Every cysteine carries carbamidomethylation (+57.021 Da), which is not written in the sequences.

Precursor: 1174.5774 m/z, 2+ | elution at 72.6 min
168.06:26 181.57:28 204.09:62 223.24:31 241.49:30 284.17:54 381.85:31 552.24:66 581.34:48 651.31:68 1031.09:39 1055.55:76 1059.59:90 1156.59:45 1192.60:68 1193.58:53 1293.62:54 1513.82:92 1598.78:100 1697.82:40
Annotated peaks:
y2: 284.17
y5: 581.34
y10: 1055.55
y11: 1192.60
y15: 1598.78
y16: 1697.82
b6: 651.31
b12: 1293.62
internal PSGFY: 552.24
Assignment: VPSGFYVGSYVHGAMQSPSLHK, high
Molecular formula: C107H158N28O30S
Monoisotopic mass: 2347.1419 Da
Precursor error: -0.7 ppm
Backbone bonds with an ion: 6 of 21
From protein: Elongation factor Ts, mitochondrial (TSFM, P43897)
Precursor neutral mass: 2347.140 Da

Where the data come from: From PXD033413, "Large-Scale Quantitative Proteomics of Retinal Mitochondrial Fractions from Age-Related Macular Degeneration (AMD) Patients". The specimen is from Homo sapiens. Recorded for this sample: material: retinal pigment epithelium, organelle-enriched fraction; clinical group: no AMD (Minnesota Grading System stage 1). The proteins underwent trypsin digestion. The spectra were recorded on Orbitrap Fusion Lumos.